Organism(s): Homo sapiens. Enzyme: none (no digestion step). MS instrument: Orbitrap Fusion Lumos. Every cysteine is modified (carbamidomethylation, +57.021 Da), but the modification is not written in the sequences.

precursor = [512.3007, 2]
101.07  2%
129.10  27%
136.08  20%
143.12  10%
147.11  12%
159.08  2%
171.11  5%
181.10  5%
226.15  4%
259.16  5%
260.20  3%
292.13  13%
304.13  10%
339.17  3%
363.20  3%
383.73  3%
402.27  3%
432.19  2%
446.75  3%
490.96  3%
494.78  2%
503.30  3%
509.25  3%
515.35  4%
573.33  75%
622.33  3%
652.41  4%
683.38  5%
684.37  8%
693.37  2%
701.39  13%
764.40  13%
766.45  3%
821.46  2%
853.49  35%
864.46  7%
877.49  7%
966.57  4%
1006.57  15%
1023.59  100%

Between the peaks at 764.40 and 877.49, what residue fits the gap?
Observed difference: 113.09. Matching residue: leucine or isoleucine (L/I). Residue mass: 113.08.

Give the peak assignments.
129.10 y1-H2O
143.12 a2
147.11 y1
171.11 b2
260.20 y2
383.73 y7++
402.27 y4
503.30 p-H2O++
509.25 b5
515.35 y5
622.33 b6
652.41 y6
693.37 b7
764.40 b8
766.45 y7
853.49 y8
877.49 b9
966.57 y9
1023.59 p

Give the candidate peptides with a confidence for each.
GLSNHIAALK - 99%
Probable co-eluting peptide: GTYQPLSTR (2+, m/z 511.77): b2 159.08, y3 363.20, y5 573.33, y6 701.39, y7 864.46